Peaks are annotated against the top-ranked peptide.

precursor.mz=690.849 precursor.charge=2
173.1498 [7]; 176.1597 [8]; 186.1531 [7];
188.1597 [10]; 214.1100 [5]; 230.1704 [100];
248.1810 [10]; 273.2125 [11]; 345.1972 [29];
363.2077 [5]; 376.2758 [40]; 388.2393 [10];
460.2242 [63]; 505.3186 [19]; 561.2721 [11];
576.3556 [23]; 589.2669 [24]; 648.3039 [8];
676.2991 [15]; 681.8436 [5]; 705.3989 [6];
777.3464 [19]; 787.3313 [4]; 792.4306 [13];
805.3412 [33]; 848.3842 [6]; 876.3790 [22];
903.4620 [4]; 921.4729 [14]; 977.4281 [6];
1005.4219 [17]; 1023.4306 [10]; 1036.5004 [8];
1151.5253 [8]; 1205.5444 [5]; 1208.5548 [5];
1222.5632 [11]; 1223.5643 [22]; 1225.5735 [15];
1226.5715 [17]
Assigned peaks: {"376.2758": "y1", "505.3186": "y2", "576.3556": "y3", "705.3989": "y4", "792.4306": "y5", "921.4729": "y6", "1036.5004": "y7", "345.1972": "b1", "460.2242": "b2", "589.2669": "b3", "676.2991": "b4", "805.3412": "b5", "876.3790": "b6", "1005.4219": "b7", "903.4620": "y6-H2O", "787.3313": "b5-H2O", "561.2721": "a3", "648.3039": "a4", "777.3464": "a5", "848.3842": "a6", "977.4281": "a7", "681.8436": "prec-H2O(2+)", "230.1704": "cleaved tag"}
Peptide call: (tmt)-DDESEAEK(tmt) (prob. 0.99)
Formula: C51[13C]8H95N11[15N]2O24; Theoretical neutral mass: 1379.6822 Da; Intensity explained: 74%; From protein: RNA-binding protein musashi, putative (PF3D7_0916700, Q8I2Y5); Position in protein: 92-99; Organism: Plasmodium falciparum

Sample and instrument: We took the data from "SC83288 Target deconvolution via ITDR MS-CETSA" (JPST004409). This sample is of Plasmodium falciparum origin. Target deconvolution of the antimalarial compound SC83288 in live Plasmodium falciparum using isothermal dose-response mass spectrometry cellular thermal shift assay (ITDR-MS-CETSA). Cells were treated with a 10-point drug concentration range plus DMSO, heated at one of four temperatures (37, 50, 55, 60 °C), and the dose series was multiplexed by TMT labelling and split into 20 high-pH fractions per temperature. Digestion: trypsin. Instrument and fragmentation method: Q Exactive, HCD.